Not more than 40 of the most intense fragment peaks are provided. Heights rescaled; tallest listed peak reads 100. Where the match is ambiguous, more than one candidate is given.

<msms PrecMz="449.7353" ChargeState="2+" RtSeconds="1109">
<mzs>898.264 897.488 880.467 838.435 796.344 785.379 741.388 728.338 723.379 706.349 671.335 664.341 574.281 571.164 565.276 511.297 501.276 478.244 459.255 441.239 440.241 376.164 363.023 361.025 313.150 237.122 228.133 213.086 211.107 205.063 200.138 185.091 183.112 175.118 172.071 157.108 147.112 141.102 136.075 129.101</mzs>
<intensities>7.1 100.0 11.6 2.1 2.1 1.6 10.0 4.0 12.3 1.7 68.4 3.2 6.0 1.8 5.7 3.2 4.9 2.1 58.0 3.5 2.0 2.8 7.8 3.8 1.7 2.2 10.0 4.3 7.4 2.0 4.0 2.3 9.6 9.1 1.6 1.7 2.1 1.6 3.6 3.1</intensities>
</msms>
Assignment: LNPDPSQK (prob. 99%)
Formula: C38H63N11O14
Error: +0.5 ppm
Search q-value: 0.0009
Protein's organism: Homo sapiens
Peptide ends: one end was not made by the enzyme
Annotation: 147.112 (y1); 459.255 (y4); 574.281 (y5); 671.335 (y6); 785.379 (y7); 228.133 (b2); 129.101 (y1-H2O); 211.107 (b2-NH3); 200.138 (a2); 185.091 (internal PS); 213.086 (internal PD); 313.150 (internal PSQ)

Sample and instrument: Sample from Homo sapiens. Proteomic characterisation of human kidney matrix stones to describe their protein composition. Three stones from patients with nephrolithiasis were each analysed in up to three technical replicate LC-MS/MS runs, without a comparison group. Conditions of this sample: material: kidney matrix stone; clinical group: nephrolithiasis; extract: guanidine HCl/EDTA protein extract, tryptic digest. Digested with trypsin. What were the spectra measured on? Orbitrap Fusion.